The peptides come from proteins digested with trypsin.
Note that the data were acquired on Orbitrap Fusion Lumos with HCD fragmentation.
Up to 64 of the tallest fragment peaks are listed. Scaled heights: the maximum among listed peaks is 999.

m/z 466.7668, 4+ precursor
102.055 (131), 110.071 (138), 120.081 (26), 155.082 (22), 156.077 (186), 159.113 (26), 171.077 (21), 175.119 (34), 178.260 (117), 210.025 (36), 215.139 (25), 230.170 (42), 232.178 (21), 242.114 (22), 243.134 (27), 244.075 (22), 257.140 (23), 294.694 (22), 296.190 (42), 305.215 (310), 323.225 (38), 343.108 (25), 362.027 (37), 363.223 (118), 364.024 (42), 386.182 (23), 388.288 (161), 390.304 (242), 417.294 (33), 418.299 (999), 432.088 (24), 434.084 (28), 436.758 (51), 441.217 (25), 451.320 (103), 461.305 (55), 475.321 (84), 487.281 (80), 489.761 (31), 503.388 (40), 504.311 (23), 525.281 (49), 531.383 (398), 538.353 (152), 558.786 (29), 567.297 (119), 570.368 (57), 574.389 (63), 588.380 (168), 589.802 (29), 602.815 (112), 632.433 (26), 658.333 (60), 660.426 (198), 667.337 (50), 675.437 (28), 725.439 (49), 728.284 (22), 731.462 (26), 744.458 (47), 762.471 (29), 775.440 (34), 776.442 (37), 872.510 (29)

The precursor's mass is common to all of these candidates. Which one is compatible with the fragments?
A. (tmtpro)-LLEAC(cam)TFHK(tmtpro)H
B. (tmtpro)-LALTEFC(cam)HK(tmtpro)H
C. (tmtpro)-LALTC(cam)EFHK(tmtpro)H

A
b and y ions with a match: 15 for A, 6 for B and 8 for C.

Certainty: 99%
Fragment assignments:
| m/z | ion |
|---|---|
| 418.299 | b1 |
| 531.383 | b2 |
| 305.215 | tag ion |
| 390.304 | a1 |
| 660.426 | b3 |
| 156.077 | y1 |
| 588.380 | y2 |
| 110.071 | imm. H |
| 102.055 | imm. E |
| 567.297 | y6++ |
| 363.223 | y3++ |
| 602.815 | y7++ |
| 487.281 | y5++ |
| 658.333 | y8-H2O++ |
| 570.368 | y2-H2O |
| 436.758 | y4++ |
| 667.337 | y8++ |
| 725.439 | y3 |
| 503.388 | a2 |
| 558.786 | y6-NH3++ |
| 872.510 | y4 |
| 243.134 | internal LE |
| 120.081 | imm. F |
| 731.462 | b4 |
| 632.433 | a3 |
| 215.139 | internal LE-CO |
| 386.182 | internal TFH |
| 294.694 | y2++ |